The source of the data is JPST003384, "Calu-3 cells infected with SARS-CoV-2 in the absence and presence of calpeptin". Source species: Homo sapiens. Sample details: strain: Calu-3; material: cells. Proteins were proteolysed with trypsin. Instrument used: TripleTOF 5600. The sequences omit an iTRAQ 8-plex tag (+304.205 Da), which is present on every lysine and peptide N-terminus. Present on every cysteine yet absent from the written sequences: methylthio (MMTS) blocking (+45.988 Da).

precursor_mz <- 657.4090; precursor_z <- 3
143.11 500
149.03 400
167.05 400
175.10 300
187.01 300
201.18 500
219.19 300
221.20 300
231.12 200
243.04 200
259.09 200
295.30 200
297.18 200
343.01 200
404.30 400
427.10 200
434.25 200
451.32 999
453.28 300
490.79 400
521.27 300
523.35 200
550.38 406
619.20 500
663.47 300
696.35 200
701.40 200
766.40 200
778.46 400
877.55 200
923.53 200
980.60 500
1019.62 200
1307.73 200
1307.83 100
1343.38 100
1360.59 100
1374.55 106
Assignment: VFSATLGLVDIVK (confidence 0.90)
PTMs: only the fixed ones
Elemental formula: C78[13C]14H156N20[15N]2O24
Precursor mass error: -1.1 ppm
Intensity explained: 11%
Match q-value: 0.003
Protein match: Poly [ADP-ribose] polymerase 1 (PARP1, P09874)
Organism: Homo sapiens
Observed mass: 1969.205 Da
Order taken from the database: V1-L6, G7-L8, V9-D10, V12-K13
Peak assignments: 550.38 is y2; 877.55 is y5; 923.53 is b6; 1307.73 is b10; 523.35 is a2